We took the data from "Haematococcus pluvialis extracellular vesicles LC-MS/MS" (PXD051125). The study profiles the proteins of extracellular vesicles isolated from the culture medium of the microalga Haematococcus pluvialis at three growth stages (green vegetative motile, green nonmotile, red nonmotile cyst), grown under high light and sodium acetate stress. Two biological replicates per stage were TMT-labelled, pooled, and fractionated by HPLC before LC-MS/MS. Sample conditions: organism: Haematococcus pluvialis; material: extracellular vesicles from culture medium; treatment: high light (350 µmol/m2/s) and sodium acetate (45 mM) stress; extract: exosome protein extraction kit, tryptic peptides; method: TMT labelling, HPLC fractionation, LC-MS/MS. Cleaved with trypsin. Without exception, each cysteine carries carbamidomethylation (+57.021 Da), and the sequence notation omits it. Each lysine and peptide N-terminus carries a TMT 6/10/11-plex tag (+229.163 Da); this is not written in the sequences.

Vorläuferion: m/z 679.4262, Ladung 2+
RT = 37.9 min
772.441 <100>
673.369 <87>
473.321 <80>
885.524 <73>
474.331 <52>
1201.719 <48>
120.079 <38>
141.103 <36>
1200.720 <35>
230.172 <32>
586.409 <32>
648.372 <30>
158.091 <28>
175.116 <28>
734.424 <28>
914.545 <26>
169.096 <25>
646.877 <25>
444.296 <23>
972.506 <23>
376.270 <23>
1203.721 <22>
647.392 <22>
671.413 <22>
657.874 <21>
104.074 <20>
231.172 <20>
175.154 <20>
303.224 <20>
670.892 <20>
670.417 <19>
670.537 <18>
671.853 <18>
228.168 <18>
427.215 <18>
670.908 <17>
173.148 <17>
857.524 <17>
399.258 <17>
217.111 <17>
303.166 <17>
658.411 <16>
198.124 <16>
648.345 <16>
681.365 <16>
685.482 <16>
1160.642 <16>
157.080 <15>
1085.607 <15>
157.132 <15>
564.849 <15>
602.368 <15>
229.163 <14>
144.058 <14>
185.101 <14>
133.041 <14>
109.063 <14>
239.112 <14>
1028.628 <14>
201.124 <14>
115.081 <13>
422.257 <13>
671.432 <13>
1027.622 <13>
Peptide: TLNDVLPK
Confidence: 0.99
Mods: only the fixed ones
Chemical formula: C56[13C]8H110N12[15N]2O17
Backbone bonds with an ion: 6 of 7
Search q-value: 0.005
Precursor neutral mass: 1356.838 Da
Cleavage: one end was not made by the enzyme
Fragment annotation:
303.224  a1
376.270  y1
444.296  b2
473.321  y2
586.409  y3
670.417  prec-H2O²⁺
670.908  prec-NH3²⁺
671.413  prec-NH3²⁺ 13C
673.369  b4
685.482  y4
772.441  b5
857.524  a6
885.524  b6
914.545  y6
1027.622  y7
1028.628  y7 13C